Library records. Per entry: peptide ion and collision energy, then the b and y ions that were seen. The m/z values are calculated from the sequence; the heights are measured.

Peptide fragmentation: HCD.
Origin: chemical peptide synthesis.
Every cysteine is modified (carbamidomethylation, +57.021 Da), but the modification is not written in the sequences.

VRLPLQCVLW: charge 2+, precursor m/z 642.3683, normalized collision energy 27
205.097 (62)[y1] 256.177 (5)[b2] 318.181 (50)[y2] 354.232 (8)[b6++] 369.261 (6)[b3]
417.250 (2)[y3] 434.247 (44)[b7++] 483.781 (30)[b8++] 540.323 (12)[b9++] 577.280 (3)[y4]
579.398 (10)[b5] 705.339 (1)[y5] 707.456 (26)[b6] 867.487 (32)[b7] 915.476 (3)[y7]
966.555 (100)[b8] 1028.560 (3)[y8] 1079.639 (93)[b9]

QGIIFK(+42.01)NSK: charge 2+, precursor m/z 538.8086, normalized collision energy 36
147.113 (11)[y1] 186.087 (24)[b2] 234.145 (19)[y2] 299.171 (25)[b3] 333.184 (5)[y5++]
348.188 (43)[y3] 389.727 (4)[y6++] 518.293 (51)[y4] 665.362 (100)[y5] 778.446 (49)[y6]
891.530 (11)[y7] 930.504 (3)[b8] 948.551 (8)[y8]

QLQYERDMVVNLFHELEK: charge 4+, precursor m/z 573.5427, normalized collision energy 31
147.113 (43)[y1] 242.150 (26)[b2] 276.155 (11)[y2] 328.174 (34)[y5++] 370.208 (6)[b3]
389.239 (17)[y3] 401.708 (29)[y6++] 515.272 (31)[y8++] 518.282 (29)[y4] 543.952 (17)[y13+++]
564.806 (60)[y9++] 582.279 (6)[b9++] 586.966 (34)[y14+++] 614.340 (14)[y10++] 641.321 (80)[y15+++]
655.341 (100)[y5] 672.672 (14)[b16+++] 684.007 (34)[y16+++] 715.686 (6)[b17+++] 721.702 (6)[y17+++]
737.374 (17)[y12++] 802.409 (77)[y6] 879.946 (6)[y14++] 915.493 (26)[y7] 961.477 (6)[y15++]
1029.536 (37)[y8] 1128.605 (11)[y9]

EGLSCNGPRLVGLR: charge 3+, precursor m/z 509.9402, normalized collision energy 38
175.119 (21)[y1] 187.071 (8)[b2] 345.224 (10)[y3] 405.769 (7)[y7++] 434.280 (23)[y8++]
444.293 (7)[y4] 491.301 (31)[y9++] 557.377 (6)[y5] 571.317 (47)[y10++] 614.833 (100)[y11++]
620.809 (2)[b12++] 671.375 (11)[y12++] 699.885 (11)[y13++]

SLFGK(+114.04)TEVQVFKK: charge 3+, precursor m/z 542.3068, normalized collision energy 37
147.113 (36)[y1] 201.123 (66)[b2] 275.208 (56)[y2] 348.192 (4)[b3] 374.703 (3)[b6++]
374.739 (2)[y6++] 422.276 (66)[y3] 489.785 (4)[y8++] 521.345 (44)[y4] 610.854 (39)[y9++]
639.364 (29)[y10++] 647.351 (6)[b5] 649.403 (38)[y5] 712.898 (25)[y11++] 748.472 (34)[y6]
877.514 (37)[y7] 978.562 (100)[y8] 1220.700 (4)[y9] 1277.721 (6)[y10]

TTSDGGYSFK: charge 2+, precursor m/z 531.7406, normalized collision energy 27
147.113 (3)[y1] 203.103 (36)[b2] 294.181 (3)[y2] 381.213 (5)[y3] 405.162 (2)[b4]
430.693 (2)[y8++] 481.217 (4)[y9++] 544.277 (2)[y4] 601.298 (3)[y5] 658.320 (18)[y6]
773.346 (17)[y7] 860.378 (100)[y8] 961.426 (7)[y9]

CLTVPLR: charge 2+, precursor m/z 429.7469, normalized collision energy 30
175.119 (14)[y1] 274.122 (13)[b2] 375.170 (9)[b3] 385.256 (43)[y3] 484.324 (17)[y4]
585.372 (100)[y5] 698.456 (11)[y6]

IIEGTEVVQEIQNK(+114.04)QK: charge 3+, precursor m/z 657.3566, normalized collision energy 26
147.113 (7)[y1] 227.175 (33)[b2] 275.171 (6)[y2] 356.218 (5)[b3] 436.751 (3)[y6++]
517.309 (5)[y3] 565.302 (4)[y8++] 614.836 (5)[y9++] 631.352 (13)[y4] 643.330 (7)[b6]
664.370 (3)[y10++] 728.891 (5)[y11++] 742.398 (15)[b7] 759.411 (22)[y5] 779.415 (4)[y12++]
807.926 (23)[y13++] 872.447 (100)[y14++] 928.989 (20)[y15++] 1001.537 (16)[y7] 1098.568 (4)[b10]
1129.596 (22)[y8] 1228.664 (18)[y9]

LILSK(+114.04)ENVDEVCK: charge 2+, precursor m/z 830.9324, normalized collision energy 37
147.113 (23)[y1] 227.175 (78)[b2] 307.143 (100)[y2] 340.259 (6)[b3] 406.212 (28)[y3]
535.254 (26)[y4] 617.790 (6)[y9++] 650.281 (42)[y5] 661.306 (6)[y10++] 749.350 (14)[y6]
863.393 (42)[y7] 992.435 (42)[y8] 1234.573 (11)[y9] 1321.605 (19)[y10] 1434.689 (12)[y11]

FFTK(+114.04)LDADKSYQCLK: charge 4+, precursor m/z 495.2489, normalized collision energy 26
147.113 (17)[y1] 260.197 (7)[y2] 295.144 (21)[b2] 319.668 (4)[b4++] 376.211 (3)[b5++]
396.192 (4)[b3] 409.861 (3)[y10+++] 420.228 (5)[y3] 433.724 (3)[b6++] 447.555 (3)[y11+++]
463.742 (8)[y7++] 469.243 (2)[b7++] 521.255 (12)[y8++] 528.268 (11)[y12+++] 548.286 (7)[y4]
556.774 (45)[y9++] 561.951 (58)[y13+++] 610.973 (33)[y14+++] 614.287 (100)[y10++] 638.330 (5)[b4]
670.829 (41)[y11++] 711.349 (6)[y5] 751.414 (3)[b5] 791.898 (7)[y12++] 798.381 (13)[y6]
842.422 (3)[y13++]

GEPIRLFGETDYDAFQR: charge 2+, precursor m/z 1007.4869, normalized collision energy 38
175.119 (36)[y1] 187.071 (8)[b2] 284.124 (9)[b3] 303.178 (7)[y2] 397.208 (1)[b4]
450.246 (5)[y3] 521.283 (100)[y4] 553.309 (12)[b5] 636.310 (4)[y5] 666.393 (3)[b6]
799.373 (41)[y6] 809.386 (3)[y13++] 813.462 (6)[b7] 870.483 (2)[b8] 914.455 (27)[y15++]
999.526 (13)[b9] 1015.448 (10)[y8] 1201.512 (15)[y10] 1215.600 (27)[b11] 1348.580 (14)[y11]
1378.664 (3)[b12] 1461.664 (10)[y12] 1493.691 (20)[b13] 1564.728 (2)[b14]

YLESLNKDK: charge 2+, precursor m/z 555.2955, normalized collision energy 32
147.113 (6)[y1] 262.140 (9)[y2] 277.155 (37)[b2] 417.222 (10)[y7++] 473.764 (15)[y8++]
504.278 (16)[y4] 617.362 (9)[y5] 704.394 (43)[y6] 833.436 (100)[y7] 946.520 (20)[y8]

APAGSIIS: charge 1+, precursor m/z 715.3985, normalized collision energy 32
169.097 (38)[b2] 219.134 (14)[y2] 240.134 (39)[b3] 297.156 (31)[b4] 384.188 (68)[b5]
497.272 (100)[b6] 610.356 (45)[b7] 644.361 (19)[y7]